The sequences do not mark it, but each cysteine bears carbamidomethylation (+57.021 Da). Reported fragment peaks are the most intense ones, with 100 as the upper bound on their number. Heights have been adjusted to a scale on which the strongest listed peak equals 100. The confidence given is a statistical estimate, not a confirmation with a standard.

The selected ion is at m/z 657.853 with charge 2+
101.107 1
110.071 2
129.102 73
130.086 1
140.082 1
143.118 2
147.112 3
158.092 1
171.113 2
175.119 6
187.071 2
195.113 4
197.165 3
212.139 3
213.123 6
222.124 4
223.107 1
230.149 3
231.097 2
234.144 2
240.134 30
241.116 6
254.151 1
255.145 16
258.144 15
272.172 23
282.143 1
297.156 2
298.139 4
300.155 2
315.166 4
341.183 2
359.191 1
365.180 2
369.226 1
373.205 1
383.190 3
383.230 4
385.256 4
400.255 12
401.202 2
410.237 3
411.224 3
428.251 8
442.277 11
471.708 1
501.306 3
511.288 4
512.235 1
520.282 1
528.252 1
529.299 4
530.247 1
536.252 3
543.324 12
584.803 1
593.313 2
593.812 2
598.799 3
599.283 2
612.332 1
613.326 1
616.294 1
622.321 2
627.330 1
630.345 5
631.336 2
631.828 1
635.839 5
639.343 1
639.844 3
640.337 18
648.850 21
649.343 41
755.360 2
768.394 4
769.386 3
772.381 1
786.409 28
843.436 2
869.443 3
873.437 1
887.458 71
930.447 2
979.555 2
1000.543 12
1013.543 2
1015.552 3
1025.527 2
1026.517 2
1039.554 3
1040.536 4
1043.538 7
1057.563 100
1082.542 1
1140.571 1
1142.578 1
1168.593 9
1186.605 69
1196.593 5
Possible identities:
#1 KEGLTENTGLPR | 0.99
Modifications: none
Molecular formula: C55H95N17O20
Theoretical neutral mass: 1313.6939 Da
Intensity explained: 75%
Bond coverage: 10 of 11
Peak identities:
101.107 a1
143.118 int GL-CO
158.092 y1-NH3
171.113 int GL
175.119 y1
187.071 int EG
230.149 a2
231.097 int TE
240.134 b2-H2O
241.116 b2-NH3
255.145 y2-NH3
258.144 b2
272.172 y2
282.143 int EGL-H2O
297.156 b3-H2O
298.139 b3-NH3
300.155 int EGL
315.166 b3
385.256 y3
400.255 a4
401.202 int EGLT
410.237 b4-H2O
411.224 b4-NH3
428.251 b4
442.277 y4
501.306 a5
511.288 b5-H2O
520.282 y10-H2O 2+
529.299 b5
543.324 y5
584.803 y11-H2O 2+
593.812 y11 2+
648.850 p-H2O 2+
649.343 p-NH3 2+
755.360 b7-NH3
768.394 y7-H2O
769.386 y7-NH3
772.381 b7
786.409 y7
869.443 y8-H2O
873.437 b8
887.458 y8
930.447 b9
1000.543 y9
1025.527 b10-H2O
1026.517 b10-NH3
1039.554 y10-H2O
1040.536 y10-NH3
1043.538 b10
1057.563 y10
1168.593 y11-H2O
1186.605 y11

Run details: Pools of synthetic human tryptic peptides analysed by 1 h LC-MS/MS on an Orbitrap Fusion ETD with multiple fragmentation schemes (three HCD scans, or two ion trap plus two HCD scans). The sample: run type: standard. Fragmentation = HCD. Source: synthetic peptides.